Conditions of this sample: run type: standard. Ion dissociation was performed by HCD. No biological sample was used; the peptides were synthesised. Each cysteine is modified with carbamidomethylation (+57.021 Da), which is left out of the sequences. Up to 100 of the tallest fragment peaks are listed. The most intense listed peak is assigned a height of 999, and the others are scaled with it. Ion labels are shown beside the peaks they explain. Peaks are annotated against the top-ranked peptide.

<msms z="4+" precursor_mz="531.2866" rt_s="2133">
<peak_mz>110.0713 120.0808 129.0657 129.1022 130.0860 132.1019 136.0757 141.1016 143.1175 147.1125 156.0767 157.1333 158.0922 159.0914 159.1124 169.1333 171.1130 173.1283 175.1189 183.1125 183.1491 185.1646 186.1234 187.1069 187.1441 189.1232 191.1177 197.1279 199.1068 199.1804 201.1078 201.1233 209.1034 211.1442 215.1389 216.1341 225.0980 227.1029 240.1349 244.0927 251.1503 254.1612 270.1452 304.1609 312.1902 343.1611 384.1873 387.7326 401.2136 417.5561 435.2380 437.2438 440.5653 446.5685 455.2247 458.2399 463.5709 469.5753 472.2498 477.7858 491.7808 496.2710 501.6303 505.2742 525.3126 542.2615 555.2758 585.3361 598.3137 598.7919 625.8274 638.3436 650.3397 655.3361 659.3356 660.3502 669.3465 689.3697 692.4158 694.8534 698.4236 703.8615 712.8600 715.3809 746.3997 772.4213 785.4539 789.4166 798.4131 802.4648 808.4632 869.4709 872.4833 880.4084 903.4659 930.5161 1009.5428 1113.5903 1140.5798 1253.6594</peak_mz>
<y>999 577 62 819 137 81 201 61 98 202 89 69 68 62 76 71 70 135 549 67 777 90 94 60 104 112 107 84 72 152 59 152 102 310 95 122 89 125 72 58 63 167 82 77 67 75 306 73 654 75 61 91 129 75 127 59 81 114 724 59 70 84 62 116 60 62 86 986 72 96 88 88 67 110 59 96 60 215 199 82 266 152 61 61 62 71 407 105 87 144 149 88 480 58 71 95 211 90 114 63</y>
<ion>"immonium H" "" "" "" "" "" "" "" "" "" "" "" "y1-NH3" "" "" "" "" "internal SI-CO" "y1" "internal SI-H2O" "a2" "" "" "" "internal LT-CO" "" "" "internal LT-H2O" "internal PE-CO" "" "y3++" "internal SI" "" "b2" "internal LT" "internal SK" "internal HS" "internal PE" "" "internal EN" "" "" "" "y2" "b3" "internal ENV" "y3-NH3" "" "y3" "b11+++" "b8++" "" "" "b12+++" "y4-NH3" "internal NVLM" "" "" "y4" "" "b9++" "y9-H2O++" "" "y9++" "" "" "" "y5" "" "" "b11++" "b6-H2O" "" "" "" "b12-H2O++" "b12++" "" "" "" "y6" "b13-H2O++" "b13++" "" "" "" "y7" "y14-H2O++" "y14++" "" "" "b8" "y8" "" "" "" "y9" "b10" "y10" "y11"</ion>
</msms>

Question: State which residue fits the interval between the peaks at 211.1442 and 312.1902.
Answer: The match is threonine (T): gap 101.0460, residue mass 101.0477.

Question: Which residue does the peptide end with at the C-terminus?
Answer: Arginine [R].

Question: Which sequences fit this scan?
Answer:
1. PLTSKENVLMHSSILAPER, 0.99